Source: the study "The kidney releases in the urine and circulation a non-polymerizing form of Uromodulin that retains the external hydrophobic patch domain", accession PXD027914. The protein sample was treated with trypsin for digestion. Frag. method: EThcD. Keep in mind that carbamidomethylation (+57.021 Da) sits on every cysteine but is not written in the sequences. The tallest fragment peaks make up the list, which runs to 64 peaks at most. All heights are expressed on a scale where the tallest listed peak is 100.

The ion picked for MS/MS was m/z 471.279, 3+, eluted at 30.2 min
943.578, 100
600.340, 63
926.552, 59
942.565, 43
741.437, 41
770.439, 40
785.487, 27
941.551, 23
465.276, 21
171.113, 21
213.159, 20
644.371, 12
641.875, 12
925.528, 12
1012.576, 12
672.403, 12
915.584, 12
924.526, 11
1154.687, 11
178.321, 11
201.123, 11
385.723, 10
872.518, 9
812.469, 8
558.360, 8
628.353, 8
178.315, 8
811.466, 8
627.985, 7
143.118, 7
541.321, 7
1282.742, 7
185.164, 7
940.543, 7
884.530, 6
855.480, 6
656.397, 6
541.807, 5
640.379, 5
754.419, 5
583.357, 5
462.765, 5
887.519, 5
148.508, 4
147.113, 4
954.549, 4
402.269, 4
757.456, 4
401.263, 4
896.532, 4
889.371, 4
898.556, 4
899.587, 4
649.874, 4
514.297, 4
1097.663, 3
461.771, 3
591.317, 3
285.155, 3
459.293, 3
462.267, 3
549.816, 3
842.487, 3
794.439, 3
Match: IVTAGVNLSKPGQK
Probability: 60%
Competing matches: IVTAGVNSLKPGQK (15%)
Two adjacent residues could be the other way round.
Assignments for the first candidate:
y1	147.113
a2	185.164
b2	213.159
c4-H	401.263
c4	402.269
c5	459.293
prec-H2O^3	465.276
y10^2	514.297
z5	541.321
z11^2	541.807
y11^2	549.816
c6	558.360
y12^2	600.340
z6	628.353
c13^2	641.875
y6	644.371
y13^2	649.874
c7	672.403
z7	741.437
y7	757.456
c8	785.487
c9	872.518
z9	954.549
z10+H	1012.576
c11	1097.663
c12	1154.687
c13	1282.742